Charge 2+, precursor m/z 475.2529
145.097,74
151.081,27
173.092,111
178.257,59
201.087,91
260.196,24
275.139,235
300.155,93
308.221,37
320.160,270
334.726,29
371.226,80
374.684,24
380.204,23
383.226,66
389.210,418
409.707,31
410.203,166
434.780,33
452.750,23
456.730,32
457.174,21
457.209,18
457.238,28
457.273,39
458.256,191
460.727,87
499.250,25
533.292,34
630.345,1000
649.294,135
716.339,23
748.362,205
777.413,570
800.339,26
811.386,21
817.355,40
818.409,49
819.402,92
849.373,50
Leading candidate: TAFPGTDKL
Conf.: almost certain
PTMs: none
Calculated mass: 948.4916 Da
Bonds covered: 5 of 8
From protein: Zinc finger protein 503 (ZNF503, Q96F45)
Protein's organism: Homo sapiens
Explained peaks: 145.097 is a2; 173.092 is b2; 260.196 is y2; 320.160 is b3; 380.204 is y7-H2O²⁺; 389.210 is y7²⁺; 409.707 is b8²⁺; 458.256 is y4-H2O; 499.250 is int PGTDK; 533.292 is y5; 630.345 is y6; 777.413 is y7; 818.409 is b8

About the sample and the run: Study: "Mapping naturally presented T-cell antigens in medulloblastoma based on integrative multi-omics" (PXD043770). In terms of species, the sample is from Homo sapiens. No protease digestion was performed before the peptides were measured. The peptide ions were fragmented by CID; the mass spectrometer was Orbitrap Fusion Lumos.